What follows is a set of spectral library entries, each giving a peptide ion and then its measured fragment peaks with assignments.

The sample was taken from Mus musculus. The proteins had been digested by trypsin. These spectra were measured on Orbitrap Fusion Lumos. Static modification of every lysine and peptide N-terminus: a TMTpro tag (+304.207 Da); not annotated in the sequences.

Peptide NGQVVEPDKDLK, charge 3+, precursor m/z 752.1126
110.071 | 9%
120.081 | 9%
136.076 | 20%
140.751 | 6%
140.840 | 7%
144.311 | 6%
144.835 | 5%
147.200 | 7%
150.241 | 6%
160.842 | 6%
170.866 | 6%
171.266 | 6%
175.120 | 10%
178.310 | 8%
179.169 | 10%
181.661 | 6%
184.120 | 7%
199.108 | 7%
199.217 | 7%
230.170 | 90%
232.177 | 22%
248.194 | 10%
287.396 | 8%
305.215 | 74% "intact tag"
321.210 | 16%
323.226 | 39%
325.475 | 7%
388.289 | 19%
404.282 | 7%
418.300 | 11%
419.259 | 42% "b1"
442.281 | 8%
451.322 | 100% "y1"
452.251 | 30%
476.281 | 11% "b2"
476.873 | 8%
494.262 | 8%
548.337 | 12%
559.093 | 9%
564.406 | 69% "y2"
576.344 | 20% "a3"
604.341 | 90% "b3"
612.879 | 10%
638.739 | 10%
650.350 | 21%
671.410 | 9%
675.413 | 18% "a4"
679.432 | 16% "y3"
685.313 | 8%
688.400 | 20%
703.409 | 86% "b4"
709.408 | 14%
714.349 | 14%
717.932 | 9% "y7-H2O^2+"
726.938 | 10% "y7^2+"
731.079 | 11%
758.408 | 10%
774.482 | 12% "a5"
776.974 | 18%
802.478 | 68% "b5"
873.502 | 13% "internal PDKDL"
903.519 | 11%
931.520 | 75% "b6"
951.602 | 16%
955.615 | 14%
988.524 | 16%
1002.549 | 10%
1012.087 | 12%
1018.336 | 10%
1039.090 | 9%
1047.607 | 44%
1095.651 | 9%
1111.738 | 27% "y4"
1143.600 | 16% "b8"
1163.684 | 31%
1172.634 | 17%
1295.743 | 12%
1323.820 | 63% "y6"
1342.730 | 10%
1343.713 | 18%
1345.740 | 14%
1347.733 | 32%
1394.813 | 11%
1439.793 | 28%
1453.870 | 15%
1508.822 | 11%
1536.804 | 13%
1552.935 | 12%
1690.934 | 21% "b10"
1796.020 | 9%
1872.033 | 11%
1924.063 | 12%
1927.072 | 13%
1933.077 | 22%
1934.049 | 20%
1941.076 | 21%
2095.199 | 90%
2238.302 | 16%
Estimated probability: 99%

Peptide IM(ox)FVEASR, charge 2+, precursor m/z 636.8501
110.070 | 7%
112.086 | 1% "imm R-NH3"
120.080 | 2% "imm F"
136.075 | 4%
156.076 | 2%
158.092 | 2% "y1-NH3"
175.118 | 9% "y1"
199.086 | 2%
213.087 | 1%
227.101 | 1%
230.169 | 4%
232.176 | 1%
233.179 | 2%
245.123 | 4% "y2-NH3"
248.193 | 1%
305.213 | 6% "intact tag"
316.161 | 2% "y3-NH3"
319.192 | 2%
321.207 | 1%
323.223 | 4%
333.187 | 6% "y3"
376.250 | 1%
388.287 | 2%
390.302 | 10% "a1"
392.243 | 2%
395.202 | 2%
418.297 | 7% "b1"
451.318 | 6%
475.320 | 1%
477.259 | 1%
486.264 | 3%
498.286 | 1%
517.232 | 1%
522.357 | 3%
525.248 | 1%
530.257 | 2%
545.279 | 2%
565.329 | 1% "b2"
594.390 | 4%
620.313 | 1%
630.644 | 2%
648.402 | 2% "b3-CH4SO"
706.416 | 1%
708.365 | 3% "y6"
712.404 | 3% "b3"
734.341 | 2%
736.453 | 1%
744.497 | 1%
747.469 | 2% "b4-CH4SO"
791.400 | 5% "y7-CH4SO"
875.449 | 2%
876.511 | 3% "b5-CH4SO"
877.955 | 2%
940.504 | 1% "b5"
948.558 | 1%
979.529 | 2%
1030.530 | 2%
1036.555 | 1%
1047.554 | 10%
1048.554 | 24%
1077.554 | 2%
1081.564 | 2%
1102.547 | 1%
1111.544 | 2%
1111.675 | 1%
1112.551 | 5%
1125.606 | 2%
1151.637 | 1%
1171.523 | 2%
1190.681 | 2%
1208.691 | 100%
1216.560 | 1%
1257.666 | 2%
Estimated probability: 95%

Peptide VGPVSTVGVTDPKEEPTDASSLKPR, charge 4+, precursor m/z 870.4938
175.118 | 1% "y1"
230.170 | 5%
272.171 | 3% "y2"
279.682 | 2%
305.214 | 5% "intact tag"
315.218 | 1%
376.251 | 4%
376.287 | 4% "a1"
388.286 | 1%
404.282 | 11% "b1"
405.246 | 2%
414.250 | 2%
451.319 | 6%
461.303 | 7% "b2"
475.318 | 5%
523.285 | 1%
534.318 | 1%
553.826 | 2%
598.388 | 4%
621.421 | 1%
629.427 | 2% "a4"
633.858 | 2%
647.402 | 2%
657.425 | 7% "b4"
679.432 | 1%
704.471 | 1% "y3"
716.412 | 1%
721.745 | 11% "y14^3+"
726.446 | 1% "b5-H2O"
744.456 | 3% "b5"
788.444 | 2% "internal PKEE"
790.359 | 1%
820.522 | 3%
827.491 | 3% "b6-H2O"
834.510 | 1%
845.503 | 4% "b6"
846.135 | 3%
857.440 | 1%
879.492 | 2%
881.396 | 1%
883.491 | 2%
902.526 | 1%
906.543 | 1%
926.561 | 2% "b7-H2O"
944.570 | 2% "b7"
947.540 | 2%
993.570 | 1%
994.589 | 4%
1001.583 | 4% "b8"
1059.595 | 1%
1061.636 | 2%
1062.655 | 12% "y7"
1073.102 | 2% "y14-H2O^2+"
1079.439 | 3%
1082.112 | 7% "y14^2+"
1100.659 | 2% "b9"
1101.942 | 1%
1102.586 | 2%
1106.947 | 3%
1110.588 | 1%
1156.602 | 2%
1161.620 | 2%
1190.143 | 1% "y16^2+"
1207.748 | 1%
1265.691 | 2%
1266.705 | 6%
1290.741 | 3%
1316.735 | 8% "b11"
1368.752 | 1%
1375.783 | 8% "y10"
1403.761 | 2%
1504.825 | 1% "y11"
1510.847 | 1%
1511.892 | 1%
1539.329 | 1%
1567.905 | 1%
1568.930 | 1%
1579.911 | 4%
1580.342 | 2%
1580.912 | 8%
1584.365 | 2%
1633.863 | 1% "y12"
1641.042 | 10%
1658.809 | 1%
1676.823 | 6%
1723.045 | 4%
1740.482 | 17%
1741.044 | 100%
2003.087 | 5%
2104.174 | 1% "b15"
2164.223 | 46%
2278.240 | 2% "y15"
2380.297 | 5%
2418.299 | 2%
2536.385 | 6%
2823.527 | 1%
3077.679 | 4%
3250.794 | 3%
3319.819 | 9%
3462.932 | 2%
Estimated probability: 99%

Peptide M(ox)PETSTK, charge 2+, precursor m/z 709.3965
174.153 | 1%
227.102 | 2%
230.170 | 14%
232.177 | 2%
233.180 | 5%
248.193 | 1%
276.216 | 4%
304.230 | 2%
305.214 | 13% "intact tag"
310.139 | 1% "internal PET-H2O"
328.150 | 2% "internal PET"
335.248 | 1%
344.261 | 2%
360.256 | 11%
361.228 | 2%
388.251 | 31%
388.286 | 2%
451.320 | 13% "y1"
452.250 | 29% "b1"
535.340 | 1% "y2-NH3"
552.368 | 9% "y2"
614.347 | 6% "b3-CH4SO"
639.400 | 12% "y3"
645.377 | 3%
655.384 | 2%
662.332 | 1%
678.343 | 3% "b3"
687.397 | 1%
700.391 | 2% "precursor-H2O^2+"
715.394 | 4% "b4-CH4SO"
737.379 | 2%
740.448 | 13% "y4"
779.394 | 2% "b4"
802.427 | 4% "b5-CH4SO"
805.409 | 2%
809.416 | 2%
869.487 | 2% "y5"
903.474 | 3% "b6-CH4SO"
921.483 | 2%
948.533 | 3% "y6-H2O"
964.525 | 7%
966.542 | 53% "y6"
1049.578 | 5%
1113.578 | 1%
1121.609 | 2%
1124.622 | 6%
1166.634 | 1%
1185.613 | 1%
1188.621 | 1%
1192.652 | 13%
1193.652 | 28%
1221.642 | 1%
1256.651 | 3%
1257.650 | 8%
1267.750 | 5%
1335.776 | 2%
1353.787 | 100%
1402.760 | 2%
Estimated probability: 99%

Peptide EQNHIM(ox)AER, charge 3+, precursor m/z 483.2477
110.071 | 72% "imm H"
112.087 | 3% "imm R-NH3"
115.087 | 2%
116.070 | 2%
154.086 | 1%
158.092 | 6% "y1-NH3"
175.119 | 34% "y1"
190.061 | 2%
201.087 | 2% "internal AE"
207.087 | 2%
218.056 | 3%
223.155 | 8% "internal HI-CO"
224.114 | 3% "internal NH-CO"
229.129 | 2%
230.170 | 2%
235.082 | 3%
240.097 | 2%
251.150 | 4% "internal HI"
252.109 | 3% "internal NH"
269.124 | 4%
284.124 | 2%
287.135 | 5% "y2-NH3"
300.167 | 2%
304.161 | 4% "y2"
305.214 | 6% "intact tag"
320.225 | 2%
323.224 | 3%
340.161 | 2%
357.188 | 5% "y3-H2O"
363.140 | 2%
373.183 | 7%
384.209 | 5%
398.206 | 4% "b4-H2O^2+"
401.178 | 3%
406.262 | 4% "a1"
416.202 | 4%
431.211 | 7%
434.257 | 28% "b1"
441.209 | 5%
448.230 | 1%
450.568 | 2%
451.283 | 8%
451.320 | 2%
466.738 | 2%
504.222 | 3% "y4-H2O"
507.210 | 1%
515.255 | 2%
528.275 | 3%
528.757 | 2% "b6-NH3^2+"
531.258 | 2%
534.319 | 5% "a2"
540.262 | 2%
544.299 | 2% "b2-H2O"
554.292 | 3%
562.315 | 29% "b2"
571.319 | 66% "y5-CH4SO"
579.340 | 6%
581.303 | 8%
617.305 | 2% "y5-H2O"
620.292 | 2%
631.336 | 3%
635.317 | 12% "y5"
648.362 | 13% "a3"
659.332 | 3% "b3-NH3"
675.355 | 3%
676.357 | 88% "b3"
691.350 | 1%
697.381 | 2%
708.377 | 29% "y6-CH4SO"
738.366 | 2%
749.390 | 17%
768.395 | 29%
770.358 | 3%
772.376 | 4% "y6"
785.422 | 47% "a4"
788.369 | 7%
796.390 | 22% "b4-NH3"
805.392 | 3%
813.416 | 39% "b4"
822.420 | 11% "y7-CH4SO"
852.365 | 2%
881.479 | 9%
886.414 | 2% "y7"
898.506 | 18% "a5"
909.475 | 2% "b5-NH3"
915.463 | 100%
926.501 | 4% "b5"
933.453 | 10%
950.477 | 10% "y8-CH4SO"
1009.539 | 2% "b6-CH4SO"
1014.472 | 1% "y8"
1043.459 | 19%
1073.535 | 4% "b6"
1079.517 | 2%
1205.568 | 2%
1222.590 | 2%
1289.597 | 3%
1366.702 | 12%
1383.727 | 16%
1430.701 | 4%
Estimated probability: 99%

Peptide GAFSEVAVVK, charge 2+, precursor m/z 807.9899
173.149 | 3%
175.118 | 2%
176.159 | 2%
179.169 | 3%
230.169 | 40%
232.176 | 8%
305.213 | 28% "intact tag"
316.150 | 2% "internal SEV"
361.231 | 2%
362.235 | 21% "b1"
387.186 | 3% "internal SEVA"
388.287 | 9%
405.276 | 10% "a2"
433.271 | 37% "b2"
448.243 | 4%
450.316 | 2%
451.318 | 92% "y1"
452.282 | 5%
483.764 | 2%
486.253 | 2%
497.304 | 2%
516.244 | 2%
520.303 | 6%
534.254 | 3%
548.298 | 69%
548.372 | 3%
550.386 | 64% "y2"
552.344 | 9% "a3"
565.323 | 3%
579.377 | 3%
580.339 | 27% "b3"
633.327 | 3%
633.387 | 10%
639.376 | 4% "a4"
649.360 | 3% "b4-H2O"
649.455 | 37% "y3"
660.327 | 3%
660.397 | 2%
661.381 | 86%
667.372 | 15% "b4"
680.389 | 4%
692.459 | 5%
700.428 | 8%
716.425 | 3%
717.395 | 6%
720.491 | 45% "y4"
737.357 | 2%
740.361 | 2%
744.419 | 51%
763.919 | 3%
768.418 | 9% "a5"
778.404 | 7% "b5-H2O"
784.972 | 2%
786.783 | 2%
787.104 | 2%
790.469 | 2%
793.394 | 2%
796.413 | 66% "b5"
796.500 | 2%
811.397 | 3%
819.558 | 19% "y5"
832.489 | 2%
867.485 | 11% "a6"
894.484 | 3%
895.481 | 65% "b6"
905.455 | 4%
907.454 | 2%
910.465 | 4%
923.475 | 6%
930.611 | 2%
938.516 | 3%
948.507 | 2% "b7-H2O"
948.602 | 10% "y6"
966.518 | 100% "b7"
1006.535 | 2%
1008.549 | 2%
1009.537 | 5%
1022.562 | 2%
1035.632 | 16% "y7"
1037.586 | 6% "a8"
1047.585 | 2% "b8-H2O"
1050.571 | 2%
1065.585 | 78% "b8"
1099.598 | 2%
1137.664 | 2%
1164.654 | 45% "b9"
1182.693 | 12% "y8"
1253.738 | 4% "y9"
1294.698 | 2%
1300.712 | 2%
1310.755 | 10%
1382.793 | 6%
1385.805 | 12%
1428.830 | 2%
1435.820 | 2%
1436.802 | 4%
1439.821 | 4%
1453.828 | 31%
1454.830 | 64%
1596.954 | 9%
Estimated probability: 99%